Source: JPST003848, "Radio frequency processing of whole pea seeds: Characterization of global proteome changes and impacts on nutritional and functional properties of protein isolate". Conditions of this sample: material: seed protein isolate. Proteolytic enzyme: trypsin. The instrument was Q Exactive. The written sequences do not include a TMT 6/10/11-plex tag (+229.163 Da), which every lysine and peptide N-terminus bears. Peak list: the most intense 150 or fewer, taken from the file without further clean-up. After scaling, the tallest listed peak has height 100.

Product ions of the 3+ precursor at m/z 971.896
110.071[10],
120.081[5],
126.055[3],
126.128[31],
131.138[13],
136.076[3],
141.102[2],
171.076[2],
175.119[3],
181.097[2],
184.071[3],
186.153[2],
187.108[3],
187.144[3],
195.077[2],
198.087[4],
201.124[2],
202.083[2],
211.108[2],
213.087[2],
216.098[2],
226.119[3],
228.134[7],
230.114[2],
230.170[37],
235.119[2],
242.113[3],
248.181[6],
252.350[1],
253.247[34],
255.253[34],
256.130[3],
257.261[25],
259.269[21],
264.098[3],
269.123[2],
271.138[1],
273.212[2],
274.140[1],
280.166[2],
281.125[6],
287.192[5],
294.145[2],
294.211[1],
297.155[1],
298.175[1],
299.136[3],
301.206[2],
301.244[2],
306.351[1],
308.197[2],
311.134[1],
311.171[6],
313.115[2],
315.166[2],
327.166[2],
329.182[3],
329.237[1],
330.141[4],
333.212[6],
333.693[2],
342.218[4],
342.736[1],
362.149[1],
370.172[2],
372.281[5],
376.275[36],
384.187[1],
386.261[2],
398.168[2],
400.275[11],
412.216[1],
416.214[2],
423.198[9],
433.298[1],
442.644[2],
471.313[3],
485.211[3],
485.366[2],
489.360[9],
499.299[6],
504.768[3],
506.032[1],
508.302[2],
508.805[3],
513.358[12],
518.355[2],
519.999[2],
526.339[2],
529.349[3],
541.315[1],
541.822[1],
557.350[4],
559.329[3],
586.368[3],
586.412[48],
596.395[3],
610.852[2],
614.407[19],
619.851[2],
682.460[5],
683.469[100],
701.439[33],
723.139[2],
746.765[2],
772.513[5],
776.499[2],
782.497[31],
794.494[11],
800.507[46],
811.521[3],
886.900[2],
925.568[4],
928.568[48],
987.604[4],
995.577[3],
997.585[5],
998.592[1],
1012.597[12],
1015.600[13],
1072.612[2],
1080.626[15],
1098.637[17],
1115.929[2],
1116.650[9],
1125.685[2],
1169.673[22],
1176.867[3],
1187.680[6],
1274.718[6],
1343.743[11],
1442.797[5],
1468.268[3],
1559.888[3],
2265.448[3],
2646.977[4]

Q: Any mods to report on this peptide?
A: No modification to report.

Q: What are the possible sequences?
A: GILTSVQSTASSVVQTISNQPPLK
Confidence: confident

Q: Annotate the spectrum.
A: 126.128 -> reporter ion, 131.138 -> reporter ion, 184.071 -> int(SN-H2O), 187.108 -> int(SV), 198.087 -> int(QS-H2O), 201.124 -> int(IS), 202.083 -> int(SN), 216.098 -> int(QS), 226.119 -> int(QP), 228.134 -> int(VQ), 230.114 -> int(QT), 230.170 -> tag ion, 256.130 -> int(SSV-H2O), 274.140 -> int(SSV), 287.192 -> b1, 297.155 -> int(SVQ-H2O), 308.197 -> int(PPL), 311.171 -> int(VQT-H2O), 315.166 -> int(SVQ), 329.182 -> int(VQT), 330.141 -> int(SNQ), 372.281 -> a2, 376.275 -> y1, 400.275 -> b2, 416.214 -> int(TSVQ), 485.366 -> a3, 489.360 -> y2, 513.358 -> b3, 586.412 -> y3, 596.395 -> b4-H2O, 614.407 -> b4, 683.469 -> y4, 701.439 -> b5, 772.513 -> a6, 782.497 -> b6-H2O, 794.494 -> y5-NH3, 800.507 -> b6, 811.521 -> y5, 925.568 -> y6, 928.568 -> b7, 987.604 -> a8, 995.577 -> y7-NH3, 997.585 -> b8-H2O, 998.592 -> b8-H2O M+1, 1012.597 -> y7, 1015.600 -> b8, 1098.637 -> b9-H2O, 1116.650 -> b9, 1125.685 -> y8, 1169.673 -> b10-H2O, 1187.680 -> b10, 1274.718 -> b11, 1343.743 -> b12-H2O, 1442.797 -> b13-H2O, 1559.888 -> b14

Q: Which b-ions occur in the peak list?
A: b1, b2, b3, b4, b5, b6, b7, b8, b9, b10, b11 and b14.

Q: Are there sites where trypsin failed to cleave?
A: No, none.

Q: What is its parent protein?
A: Plastid lipid-associated protein/fibrillin conserved domain-containing protein (KIW84_014837, A0A9D5BNP7, Pisum sativum), residues 249 to 272.